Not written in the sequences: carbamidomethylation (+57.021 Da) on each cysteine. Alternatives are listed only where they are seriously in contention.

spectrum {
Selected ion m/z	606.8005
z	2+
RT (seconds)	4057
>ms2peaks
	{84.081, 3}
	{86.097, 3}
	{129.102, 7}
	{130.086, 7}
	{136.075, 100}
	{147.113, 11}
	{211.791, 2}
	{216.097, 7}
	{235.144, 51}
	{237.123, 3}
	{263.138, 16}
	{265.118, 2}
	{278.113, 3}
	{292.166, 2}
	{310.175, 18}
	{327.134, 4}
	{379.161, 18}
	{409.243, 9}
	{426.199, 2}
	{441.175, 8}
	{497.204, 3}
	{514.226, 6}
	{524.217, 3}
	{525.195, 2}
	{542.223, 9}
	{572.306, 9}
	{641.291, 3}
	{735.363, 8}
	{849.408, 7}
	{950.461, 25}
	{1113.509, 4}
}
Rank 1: VYTNYYVYK 0.99
Mass error: +0.1 ppm | Intensity explained: 95% | Observed mass: 1211.586 Da | Order not fixed by the main ion series: none
Peak labels: 147.113 (y1+); 310.175 (y2+); 409.243 (y3+); 572.306 (y4+); 735.363 (y5+); 849.408 (y6+); 950.461 (y7+); 1113.509 (y8+); 263.138 (b2+); 641.291 (b5+); 129.102 (y1-H2O+); 130.086 (y1-NH3+); 292.166 (y2-H2O+); 235.144 (a2+); 216.097 (internal TN); 237.123 (internal YT-CO); 265.118 (internal YT); 278.113 (internal NY); 327.134 (internal YY); 379.161 (internal YTN); 426.199 (internal YYV); 441.175 (internal NYY); 542.223 (internal YTNY); 84.081 (imm(K-NH3)); 136.075 (imm(Y))

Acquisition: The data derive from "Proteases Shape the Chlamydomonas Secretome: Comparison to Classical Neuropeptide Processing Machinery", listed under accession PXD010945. The analysed material came from Chlamydomonas reinhardtii. Recorded for this sample: material: soluble secretome of mating gametes; extract: SDS-PAGE gel slice, tryptic digest. The digestion used trypsin. MS used: Orbitrap Fusion.